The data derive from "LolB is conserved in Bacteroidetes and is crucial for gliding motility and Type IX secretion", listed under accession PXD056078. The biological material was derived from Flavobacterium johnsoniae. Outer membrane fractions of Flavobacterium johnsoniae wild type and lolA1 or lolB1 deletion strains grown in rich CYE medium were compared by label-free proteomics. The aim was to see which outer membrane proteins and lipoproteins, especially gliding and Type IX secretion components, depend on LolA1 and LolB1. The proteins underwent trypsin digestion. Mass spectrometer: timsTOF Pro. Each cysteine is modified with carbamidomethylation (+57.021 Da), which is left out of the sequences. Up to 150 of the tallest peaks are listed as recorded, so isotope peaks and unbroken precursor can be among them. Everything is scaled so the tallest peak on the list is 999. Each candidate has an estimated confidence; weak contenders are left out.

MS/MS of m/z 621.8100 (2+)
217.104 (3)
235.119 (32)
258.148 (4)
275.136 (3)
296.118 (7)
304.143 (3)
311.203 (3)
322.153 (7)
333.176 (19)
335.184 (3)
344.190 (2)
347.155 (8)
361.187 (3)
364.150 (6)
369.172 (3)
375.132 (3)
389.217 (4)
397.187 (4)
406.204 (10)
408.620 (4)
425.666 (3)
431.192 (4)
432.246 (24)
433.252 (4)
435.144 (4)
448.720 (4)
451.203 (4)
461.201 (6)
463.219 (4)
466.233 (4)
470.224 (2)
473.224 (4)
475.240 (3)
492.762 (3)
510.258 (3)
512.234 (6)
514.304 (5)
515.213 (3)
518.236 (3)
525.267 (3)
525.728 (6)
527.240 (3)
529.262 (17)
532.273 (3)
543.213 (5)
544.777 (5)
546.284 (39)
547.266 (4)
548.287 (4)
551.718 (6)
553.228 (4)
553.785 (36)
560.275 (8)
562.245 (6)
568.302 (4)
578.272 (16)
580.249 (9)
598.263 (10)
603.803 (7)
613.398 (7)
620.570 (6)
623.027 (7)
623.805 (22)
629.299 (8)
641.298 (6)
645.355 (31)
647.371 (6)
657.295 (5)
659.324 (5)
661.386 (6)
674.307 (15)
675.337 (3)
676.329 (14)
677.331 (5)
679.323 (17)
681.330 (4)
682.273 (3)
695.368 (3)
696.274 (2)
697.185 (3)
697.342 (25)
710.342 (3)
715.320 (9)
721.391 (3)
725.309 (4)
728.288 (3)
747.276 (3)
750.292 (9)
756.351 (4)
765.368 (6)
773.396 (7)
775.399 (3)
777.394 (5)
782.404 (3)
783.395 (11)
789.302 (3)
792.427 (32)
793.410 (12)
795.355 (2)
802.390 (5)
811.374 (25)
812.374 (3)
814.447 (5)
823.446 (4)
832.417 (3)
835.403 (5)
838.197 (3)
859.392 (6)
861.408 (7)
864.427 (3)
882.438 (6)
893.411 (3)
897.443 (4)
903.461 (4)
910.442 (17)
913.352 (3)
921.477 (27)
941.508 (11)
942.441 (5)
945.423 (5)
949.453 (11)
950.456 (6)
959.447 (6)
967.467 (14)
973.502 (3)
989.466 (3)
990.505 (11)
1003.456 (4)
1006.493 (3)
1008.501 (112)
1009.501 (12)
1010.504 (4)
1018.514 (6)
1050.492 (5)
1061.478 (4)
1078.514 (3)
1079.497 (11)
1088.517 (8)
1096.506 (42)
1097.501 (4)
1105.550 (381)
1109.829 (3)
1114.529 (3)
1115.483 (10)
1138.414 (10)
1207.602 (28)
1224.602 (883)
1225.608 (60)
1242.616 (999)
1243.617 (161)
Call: HPSEFVNVGEK
Posterior probability: 99%
Molecular formula: C55H83N15O18; Theoretical neutral mass: 1241.6041 Da; Error: +1.1 ppm
Peak labels:
y3+ +GEK	333.176
y4+ +V	432.246
y5+ +N	546.284
y6+ +V	645.355
y7+ +F	792.427
y8+ +E	921.477
y9+ +S	1008.501
y10+ +P	1105.550
b2+ +HP	235.119
b3+ +S	322.153
b5+ +EF	598.263
b7+ +VN	811.374
b8+ +V	910.442
b9+ +G	967.467
b10+ +E	1096.506
y2-H2O+	258.148
y5-NH3+	529.262
y7-NH3+	775.399
y8-H2O+	903.461
y10-NH3+	1088.517
b3-H2O+	304.143
b5-H2O+	580.249
b6-H2O+	679.323
b7-H2O++	397.187
b8-NH3+	893.411
b9-H2O+	949.453
p+	1242.616
int. FVN	361.187
int. SEF	364.150
int. PSEF	461.201
int. SEFV	463.219
int. PSEFV	560.275
y4+ M+1	433.252
b7+ M+1	812.374
b9-H2O+ M+1	950.456
y9+ M+1	1009.501
y9+ M+2	1010.504
b10+ M+1	1097.501
p+ M+1	1243.617